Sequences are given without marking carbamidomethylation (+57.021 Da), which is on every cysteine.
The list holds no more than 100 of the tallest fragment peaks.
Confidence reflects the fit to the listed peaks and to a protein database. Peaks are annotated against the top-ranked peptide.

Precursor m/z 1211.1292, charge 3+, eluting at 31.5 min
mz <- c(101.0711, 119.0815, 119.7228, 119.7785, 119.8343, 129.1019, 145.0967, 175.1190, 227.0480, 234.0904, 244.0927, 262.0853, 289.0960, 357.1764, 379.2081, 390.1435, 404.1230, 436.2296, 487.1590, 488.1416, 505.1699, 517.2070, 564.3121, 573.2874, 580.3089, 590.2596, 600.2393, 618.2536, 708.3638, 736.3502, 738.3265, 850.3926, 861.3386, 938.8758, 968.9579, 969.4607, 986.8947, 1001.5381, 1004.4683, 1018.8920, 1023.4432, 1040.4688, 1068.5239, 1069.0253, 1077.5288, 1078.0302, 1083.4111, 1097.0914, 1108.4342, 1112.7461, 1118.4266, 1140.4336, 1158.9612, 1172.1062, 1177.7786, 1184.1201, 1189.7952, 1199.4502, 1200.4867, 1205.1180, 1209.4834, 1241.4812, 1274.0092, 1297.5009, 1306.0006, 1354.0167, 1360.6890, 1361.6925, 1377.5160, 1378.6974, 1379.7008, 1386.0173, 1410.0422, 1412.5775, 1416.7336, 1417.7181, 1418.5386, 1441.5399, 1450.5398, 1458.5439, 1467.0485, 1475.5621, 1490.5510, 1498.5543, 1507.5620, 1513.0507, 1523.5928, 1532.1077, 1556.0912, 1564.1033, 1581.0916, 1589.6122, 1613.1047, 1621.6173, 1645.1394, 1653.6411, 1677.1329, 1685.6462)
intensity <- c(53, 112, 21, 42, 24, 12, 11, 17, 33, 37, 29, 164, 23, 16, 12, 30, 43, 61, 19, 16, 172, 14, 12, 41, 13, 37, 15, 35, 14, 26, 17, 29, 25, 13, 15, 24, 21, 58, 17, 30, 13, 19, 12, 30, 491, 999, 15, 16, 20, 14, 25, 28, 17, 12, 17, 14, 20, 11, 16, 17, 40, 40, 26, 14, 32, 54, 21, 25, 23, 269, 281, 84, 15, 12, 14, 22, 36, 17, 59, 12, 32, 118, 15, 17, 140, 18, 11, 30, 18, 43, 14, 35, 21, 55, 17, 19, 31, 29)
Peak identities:
- b4, 505.1699
- b2, 262.0853
- y23^2, 1507.5620
- y23-64^2, 1475.5621
- y21^2, 1386.0173
- y4, 436.2296
- y22^2, 1450.5398
- y25^2, 1621.6173
- y21-64^2, 1354.0167
- imm Q, 101.0711
- CQD internal, 404.1230
- y24^2, 1564.1033
- y5, 573.2874
- y19^2, 1241.4812
- y19-64^2, 1209.4834
- a5, 590.2596
- a2, 234.0904
- y22-64^2, 1418.5386
- y25-64^2, 1589.6122
- b5, 618.2536
- y20^2, 1306.0006
- y26-17^2, 1677.1329
- b3, 390.1435
- y15^2, 1018.8920
- y24-64^2, 1532.1077
- y7, 850.3926
- y26^2, 1685.6462
- y17^2, 1140.4336
- y20-64^2, 1274.0092
- y6, 736.3502
- b7, 861.3386
- y21-17^2, 1377.5160
- y15-64^2, 986.8947
- y25-17^2, 1613.1047
- precursor-64^3, 1189.7952
- y17-64^2, 1108.4342
- y26-64^2, 1653.6411
- y8, 1040.4688
- b4-18, 487.1590
- y22-18^2, 1441.5399
- y1, 175.1190
- precursor-18^3, 1205.1180
- y23-18^2, 1498.5543
- QDI internal, 357.1764
- b4-17, 488.1416
- y9, 1200.4867
- b5-18, 600.2393
- y16^2, 1083.4111
- y20-17^2, 1297.5009
- CQDI internal, 517.2070
- y8-17, 1023.4432
- y14^2, 938.8758
- y3, 379.2081
- y11-64, 1412.5775
What it could be:
1. TCQDINECETTNECREDEM[Oxidation]CW[Trp->Kynurenin]NYHGGFR (fairly high)
PTMs: oxidation on M19 and oxidation to kynurenine on W21; Chemical formula: C143H211N45O57S5; Explained intensity: 41%; Backbone bonds with an ion: 20 of 27; Observed mass: 3630.366 Da; Order not shown by the fragments: T1-C2, R15-M19, G26-F27

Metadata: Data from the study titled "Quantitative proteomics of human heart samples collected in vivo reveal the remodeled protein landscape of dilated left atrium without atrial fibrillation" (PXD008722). Source organism: Homo sapiens. Sample details: material: right atrium biopsy; clinical group: mitral valve regurgitation; fraction: 9. The proteins were cleaved with trypsin. The measurements used Q Exactive as the mass spectrometer and HCD for fragmentation.